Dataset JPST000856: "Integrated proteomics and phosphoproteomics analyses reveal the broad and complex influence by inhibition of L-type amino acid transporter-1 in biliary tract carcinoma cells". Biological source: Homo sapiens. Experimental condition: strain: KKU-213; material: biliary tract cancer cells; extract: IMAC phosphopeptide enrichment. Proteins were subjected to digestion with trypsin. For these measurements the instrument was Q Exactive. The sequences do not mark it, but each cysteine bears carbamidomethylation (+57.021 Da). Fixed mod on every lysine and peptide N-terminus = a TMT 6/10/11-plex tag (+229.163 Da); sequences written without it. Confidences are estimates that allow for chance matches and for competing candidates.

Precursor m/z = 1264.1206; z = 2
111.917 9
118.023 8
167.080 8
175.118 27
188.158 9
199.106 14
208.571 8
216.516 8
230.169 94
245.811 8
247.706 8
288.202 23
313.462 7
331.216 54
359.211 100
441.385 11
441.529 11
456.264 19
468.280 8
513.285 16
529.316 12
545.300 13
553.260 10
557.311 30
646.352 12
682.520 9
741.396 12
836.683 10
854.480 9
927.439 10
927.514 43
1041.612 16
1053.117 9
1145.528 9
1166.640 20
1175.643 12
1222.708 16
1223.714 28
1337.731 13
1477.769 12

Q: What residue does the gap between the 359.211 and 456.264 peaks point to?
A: The peaks are 97.053 apart, matching proline (P) with residue mass 97.053.

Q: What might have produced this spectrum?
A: EPTPSIAS[Phospho]DIS[Phospho]LPIATQELR
P(correct): 0.98
Could also be: none in contention

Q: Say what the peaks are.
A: 175.12 (y1) | 288.20 (y2) | 545.30 (y4) | 646.35 (y5) | 927.51 (y8) | 359.21 (b1) | 456.26 (b2) | 557.31 (b3) | 741.40 (b5) | 854.48 (b6) | 1222.71 (y11-H3PO4) | 1337.73 (y12-H3PO4) | 331.22 (a1) | 529.32 (a3) | 199.11 (int(PT)) | 230.17 (intact tag)

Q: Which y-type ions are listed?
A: y1, y2, y4, y5 and y8.

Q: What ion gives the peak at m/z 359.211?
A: Peak m/z 359.211 -> b1: the first residue (E), charge 1+.

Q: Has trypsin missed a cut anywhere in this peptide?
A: None present.

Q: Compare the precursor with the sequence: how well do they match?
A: By calculation the m/z is 1264.1184, which means an error of +1.7 ppm.